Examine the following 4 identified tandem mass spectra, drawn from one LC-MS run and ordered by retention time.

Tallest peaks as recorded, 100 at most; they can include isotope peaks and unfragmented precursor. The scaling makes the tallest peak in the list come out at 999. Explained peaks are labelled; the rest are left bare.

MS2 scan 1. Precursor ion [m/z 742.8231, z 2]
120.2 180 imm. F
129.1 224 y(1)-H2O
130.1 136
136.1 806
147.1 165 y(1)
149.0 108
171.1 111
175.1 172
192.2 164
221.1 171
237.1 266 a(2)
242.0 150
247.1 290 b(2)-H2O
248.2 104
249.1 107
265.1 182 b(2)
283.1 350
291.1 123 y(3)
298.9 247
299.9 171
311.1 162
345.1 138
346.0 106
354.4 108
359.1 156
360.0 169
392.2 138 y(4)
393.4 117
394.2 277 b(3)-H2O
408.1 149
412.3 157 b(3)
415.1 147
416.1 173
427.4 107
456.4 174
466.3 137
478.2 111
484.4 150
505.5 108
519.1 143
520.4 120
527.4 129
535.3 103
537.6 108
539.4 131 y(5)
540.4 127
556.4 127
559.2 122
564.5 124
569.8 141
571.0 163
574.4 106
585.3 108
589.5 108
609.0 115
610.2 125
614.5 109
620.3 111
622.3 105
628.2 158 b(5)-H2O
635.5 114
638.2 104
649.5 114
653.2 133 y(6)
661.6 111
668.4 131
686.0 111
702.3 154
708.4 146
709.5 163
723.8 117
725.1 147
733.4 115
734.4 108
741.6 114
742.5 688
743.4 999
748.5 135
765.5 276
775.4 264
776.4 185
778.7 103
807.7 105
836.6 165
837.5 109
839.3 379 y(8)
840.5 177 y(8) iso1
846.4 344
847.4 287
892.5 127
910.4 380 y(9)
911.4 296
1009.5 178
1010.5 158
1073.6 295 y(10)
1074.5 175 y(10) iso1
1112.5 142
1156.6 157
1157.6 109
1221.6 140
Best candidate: YTFYAGENM[+15.9949]TSGK, almost certain
PTMs: oxidation on M9 | Calculated monoisotopic mass: 1483.6289 Da | Precursor error: +1.8 ppm | Protein match: Titin (TTN, Q8WZ42)

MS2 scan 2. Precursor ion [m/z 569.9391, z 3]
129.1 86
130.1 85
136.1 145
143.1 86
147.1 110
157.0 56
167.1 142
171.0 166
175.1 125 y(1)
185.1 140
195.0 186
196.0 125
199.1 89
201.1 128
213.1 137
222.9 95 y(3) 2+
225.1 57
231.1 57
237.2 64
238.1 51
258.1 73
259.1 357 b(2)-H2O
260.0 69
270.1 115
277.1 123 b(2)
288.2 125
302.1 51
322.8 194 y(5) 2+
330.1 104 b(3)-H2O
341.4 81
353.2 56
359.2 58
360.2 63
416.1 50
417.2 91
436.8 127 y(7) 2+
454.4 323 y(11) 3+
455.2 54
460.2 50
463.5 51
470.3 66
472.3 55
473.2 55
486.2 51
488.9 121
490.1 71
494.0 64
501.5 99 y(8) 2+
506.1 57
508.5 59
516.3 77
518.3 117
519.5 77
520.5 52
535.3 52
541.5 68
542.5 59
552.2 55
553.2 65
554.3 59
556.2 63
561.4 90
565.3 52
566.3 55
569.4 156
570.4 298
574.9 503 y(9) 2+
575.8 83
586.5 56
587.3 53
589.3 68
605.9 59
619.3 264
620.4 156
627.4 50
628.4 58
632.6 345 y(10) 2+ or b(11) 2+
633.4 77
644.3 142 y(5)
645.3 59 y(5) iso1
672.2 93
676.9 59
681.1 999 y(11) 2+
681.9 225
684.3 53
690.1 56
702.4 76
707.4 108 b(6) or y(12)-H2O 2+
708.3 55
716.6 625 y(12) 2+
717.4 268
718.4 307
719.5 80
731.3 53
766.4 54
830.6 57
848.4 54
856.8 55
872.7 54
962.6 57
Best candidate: EM[+15.9949]APDFELDAELRR, almost certain
PTMs: oxidation on M2 | Calculated monoisotopic mass: 1706.7934 Da | Precursor error: +1.2 ppm | Protein match: Titin (TTN, Q8WZ42)

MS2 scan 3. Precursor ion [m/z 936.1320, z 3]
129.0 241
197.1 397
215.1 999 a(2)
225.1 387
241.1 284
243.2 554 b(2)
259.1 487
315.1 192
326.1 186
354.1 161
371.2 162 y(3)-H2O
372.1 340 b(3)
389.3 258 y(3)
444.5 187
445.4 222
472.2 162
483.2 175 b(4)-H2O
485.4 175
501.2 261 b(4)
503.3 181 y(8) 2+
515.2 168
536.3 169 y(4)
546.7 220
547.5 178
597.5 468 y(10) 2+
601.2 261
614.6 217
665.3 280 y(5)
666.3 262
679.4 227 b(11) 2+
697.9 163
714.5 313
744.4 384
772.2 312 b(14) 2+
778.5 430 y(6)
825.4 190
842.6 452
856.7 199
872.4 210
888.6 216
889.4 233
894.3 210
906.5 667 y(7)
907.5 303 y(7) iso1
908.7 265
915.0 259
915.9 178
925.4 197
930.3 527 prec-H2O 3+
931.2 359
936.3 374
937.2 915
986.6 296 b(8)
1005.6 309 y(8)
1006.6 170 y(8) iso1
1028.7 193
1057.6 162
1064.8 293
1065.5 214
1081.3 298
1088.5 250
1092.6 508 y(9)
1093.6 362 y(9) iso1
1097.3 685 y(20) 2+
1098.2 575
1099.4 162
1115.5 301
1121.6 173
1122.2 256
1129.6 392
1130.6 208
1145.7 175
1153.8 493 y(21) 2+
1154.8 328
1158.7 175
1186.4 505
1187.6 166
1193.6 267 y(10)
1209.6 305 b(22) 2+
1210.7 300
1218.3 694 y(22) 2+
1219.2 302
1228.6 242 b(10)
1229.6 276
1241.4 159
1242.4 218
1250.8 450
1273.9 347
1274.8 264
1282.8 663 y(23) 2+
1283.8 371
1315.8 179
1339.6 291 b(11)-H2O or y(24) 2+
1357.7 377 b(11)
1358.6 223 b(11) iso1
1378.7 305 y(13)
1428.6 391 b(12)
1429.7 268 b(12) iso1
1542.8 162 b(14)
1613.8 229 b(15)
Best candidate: ELEEISERLEEAGGATSVQIEM[+15.9949]NKK, almost certain
PTMs: oxidation on M22 | Calculated monoisotopic mass: 2805.3702 Da | Precursor error: +1.4 ppm

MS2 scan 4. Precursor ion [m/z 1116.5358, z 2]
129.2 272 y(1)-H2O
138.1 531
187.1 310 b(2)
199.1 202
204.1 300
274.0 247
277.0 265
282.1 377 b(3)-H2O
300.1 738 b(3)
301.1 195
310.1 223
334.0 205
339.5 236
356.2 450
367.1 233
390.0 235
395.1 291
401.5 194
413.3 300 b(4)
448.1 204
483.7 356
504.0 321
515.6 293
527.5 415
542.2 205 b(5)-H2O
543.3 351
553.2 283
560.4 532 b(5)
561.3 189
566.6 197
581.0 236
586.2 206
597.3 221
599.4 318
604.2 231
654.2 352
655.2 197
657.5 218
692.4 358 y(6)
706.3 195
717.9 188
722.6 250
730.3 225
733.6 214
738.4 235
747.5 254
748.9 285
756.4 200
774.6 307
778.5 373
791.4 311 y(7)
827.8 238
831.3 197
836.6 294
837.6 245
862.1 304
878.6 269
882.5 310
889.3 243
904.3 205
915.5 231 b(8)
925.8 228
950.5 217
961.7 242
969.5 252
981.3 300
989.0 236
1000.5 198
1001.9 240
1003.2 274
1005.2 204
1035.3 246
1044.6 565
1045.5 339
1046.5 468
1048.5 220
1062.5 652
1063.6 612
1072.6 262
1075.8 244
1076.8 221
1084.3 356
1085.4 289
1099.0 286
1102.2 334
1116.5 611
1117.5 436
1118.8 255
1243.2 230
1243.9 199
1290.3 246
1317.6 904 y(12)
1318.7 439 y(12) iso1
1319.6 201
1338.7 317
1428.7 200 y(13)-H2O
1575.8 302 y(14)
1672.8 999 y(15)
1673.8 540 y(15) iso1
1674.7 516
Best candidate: EGILM[+15.9949]PEEPETQAVLSDTEK, highly likely
PTMs: oxidation on M5 | Calculated monoisotopic mass: 2231.0515 Da | Precursor error: +2.5 ppm | Protein match: Titin (TTN, Q8WZ42)

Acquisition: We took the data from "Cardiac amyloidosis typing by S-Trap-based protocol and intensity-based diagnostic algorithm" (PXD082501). The sample under study is from Homo sapiens. Conditions of this sample: material: endomyocardial biopsy, amyloid-rich microdissected area; clinical group: cardiac amyloidosis; extract: S-Trap tryptic digest. Cleaved with trypsin. Peptides were fragmented with HCD and the spectra were recorded on Orbitrap Fusion. The fragment scans are low resolution (about ±0.5 m/z).